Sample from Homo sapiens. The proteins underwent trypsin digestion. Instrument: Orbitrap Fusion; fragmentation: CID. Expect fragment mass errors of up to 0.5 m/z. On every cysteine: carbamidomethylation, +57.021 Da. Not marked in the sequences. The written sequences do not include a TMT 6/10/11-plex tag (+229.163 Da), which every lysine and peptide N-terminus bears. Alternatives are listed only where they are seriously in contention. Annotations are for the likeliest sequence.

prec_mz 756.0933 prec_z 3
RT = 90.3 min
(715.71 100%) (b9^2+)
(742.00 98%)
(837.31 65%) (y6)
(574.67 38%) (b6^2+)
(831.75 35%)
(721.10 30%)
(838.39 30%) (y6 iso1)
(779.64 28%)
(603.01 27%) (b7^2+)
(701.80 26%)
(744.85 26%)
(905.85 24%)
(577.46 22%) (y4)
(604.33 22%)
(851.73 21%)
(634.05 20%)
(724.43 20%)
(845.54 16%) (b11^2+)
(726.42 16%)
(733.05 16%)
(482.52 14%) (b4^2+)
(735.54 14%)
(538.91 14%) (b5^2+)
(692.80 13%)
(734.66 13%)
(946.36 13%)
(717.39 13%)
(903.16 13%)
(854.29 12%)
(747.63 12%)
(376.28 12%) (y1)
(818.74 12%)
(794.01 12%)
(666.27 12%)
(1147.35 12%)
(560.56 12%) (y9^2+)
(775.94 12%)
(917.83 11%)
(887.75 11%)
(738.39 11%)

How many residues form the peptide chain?
The peptide is 15 residues long.

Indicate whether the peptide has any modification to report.
Negative.

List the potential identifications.
KMNMLAGPQPYGGSK (very high, 99%)

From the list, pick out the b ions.
b4, b5, b6, b7, b9 and b11.

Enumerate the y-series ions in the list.
y1, y4, y6 and y9.

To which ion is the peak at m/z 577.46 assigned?
m/z 577.46 is y4: the last 4 residues (GGSK), charge 1+.

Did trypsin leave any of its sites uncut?
1 in total, after K1.